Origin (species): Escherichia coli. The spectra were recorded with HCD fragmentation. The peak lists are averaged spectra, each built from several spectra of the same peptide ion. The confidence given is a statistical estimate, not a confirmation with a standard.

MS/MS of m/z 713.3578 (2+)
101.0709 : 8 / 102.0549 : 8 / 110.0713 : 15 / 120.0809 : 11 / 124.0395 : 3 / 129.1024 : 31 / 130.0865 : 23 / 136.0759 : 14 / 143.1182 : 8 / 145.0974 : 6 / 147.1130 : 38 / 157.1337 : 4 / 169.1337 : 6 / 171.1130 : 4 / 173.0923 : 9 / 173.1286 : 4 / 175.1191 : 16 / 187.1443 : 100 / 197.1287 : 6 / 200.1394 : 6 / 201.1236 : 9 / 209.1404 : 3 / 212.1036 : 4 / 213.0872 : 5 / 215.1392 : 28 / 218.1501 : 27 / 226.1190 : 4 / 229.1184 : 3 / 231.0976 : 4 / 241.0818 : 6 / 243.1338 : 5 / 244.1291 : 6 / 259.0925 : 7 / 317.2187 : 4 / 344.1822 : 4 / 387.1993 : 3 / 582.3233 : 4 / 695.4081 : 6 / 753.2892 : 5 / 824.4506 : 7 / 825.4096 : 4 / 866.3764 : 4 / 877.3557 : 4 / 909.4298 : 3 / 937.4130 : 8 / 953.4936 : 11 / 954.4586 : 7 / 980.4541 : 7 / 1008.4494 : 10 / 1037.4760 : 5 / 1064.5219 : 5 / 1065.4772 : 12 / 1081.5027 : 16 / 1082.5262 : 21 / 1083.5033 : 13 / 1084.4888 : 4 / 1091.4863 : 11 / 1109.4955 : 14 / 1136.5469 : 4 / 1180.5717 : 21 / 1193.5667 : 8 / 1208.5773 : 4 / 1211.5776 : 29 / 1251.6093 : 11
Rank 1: TLEEEEIAATVAK + a sodium ion in place of a proton (+21.982 Da) (site open)
P(correct): 0.99
Protein match: Phenylalanine--tRNA ligase beta subunit (pheT, P07395) | Residues: 768-780
Fragment matches: a2 (187.1443); y1 (147.1130); y1-H2O (129.1024); y11 (1211.5776); b2 (215.1392); y2 (218.1501); y1-NH3 (130.0865); y10 (1082.5262); a11 (1180.5717); a10 (1081.5027); b10 (1109.4955); b10-H2O (1091.4863); y9 (953.4936); b9 (1008.4494); y2-NH3 (201.1236); AT internal (173.0923); E immonium (102.0549); b8 (937.4130); y11-H2O (1193.5667); VA-CO internal (143.1182); y8 (824.4506); a9 (980.4541); EE internal (259.0925); AAT internal (244.1291); y2-H2O (200.1394); AT-CO internal (145.0974); EE-H2O internal (241.0818); b2-H2O (197.1287); LE internal (243.1338); b6 (753.2892); y10-H2O (1064.5219); b11 (1208.5773); b7 (866.3764); VA internal (171.1130); EE-CO internal (231.0976); AAT-H2O internal (226.1190); b3 (344.1822); y3 (317.2187); a8 (909.4298)